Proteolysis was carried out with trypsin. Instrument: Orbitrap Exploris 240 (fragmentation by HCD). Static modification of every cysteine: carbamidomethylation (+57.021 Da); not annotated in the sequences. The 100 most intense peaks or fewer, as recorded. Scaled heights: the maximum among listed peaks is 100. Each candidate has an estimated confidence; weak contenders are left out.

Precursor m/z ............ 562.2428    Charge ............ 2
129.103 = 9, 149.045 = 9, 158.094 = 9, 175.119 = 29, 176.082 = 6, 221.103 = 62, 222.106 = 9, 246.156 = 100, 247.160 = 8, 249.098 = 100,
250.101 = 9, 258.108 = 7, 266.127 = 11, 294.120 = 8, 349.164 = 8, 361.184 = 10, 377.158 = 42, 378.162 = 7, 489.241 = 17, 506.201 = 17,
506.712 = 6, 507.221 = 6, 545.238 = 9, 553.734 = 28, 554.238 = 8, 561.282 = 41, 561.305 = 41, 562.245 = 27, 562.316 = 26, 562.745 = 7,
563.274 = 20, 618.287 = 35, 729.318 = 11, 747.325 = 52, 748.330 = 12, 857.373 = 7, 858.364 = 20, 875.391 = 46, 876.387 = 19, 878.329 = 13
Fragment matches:
175.119	y1+ +R
246.156	y2+ +A
361.184	y3+ +D
489.241	y4+ +Q
618.287	y5+ +E
747.325	y6+ +E
875.391	y7+ +Q
249.098	b2+ +(pyro)-QH
377.158	b3+ +Q
506.201	b4+ +E
878.329	b7+ +EQD
158.094	y1-NH3+
729.318	y6-H2O+
857.373	y7-H2O+
858.364	y7-NH3+
221.103	a2+
349.164	a3+
553.734	parent-NH3++
562.245	parent++
258.108	internal QE
266.127	internal HQ
222.106	a2+ 13C
247.160	y2+ 13C
250.101	b2+ 13C
378.162	b3+ 13C
554.238	parent-NH3++ 13C
562.745	parent++ 13C
748.330	y6+ 13C
876.387	y7+ 13C
Interpretation: (pyro)-QHQEEQDAR (0.99)
Modified residues: cyclisation to pyroglutamate on the N-terminus; Molecular formula: C44H66N16O19; Calculated mass: 1122.4690 Da; Precursor error: +1.8 ppm; Intensity explained: 80%; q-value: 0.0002; Precursor neutral mass: 1122.471 Da; Stretches of unproven order: Q1-H2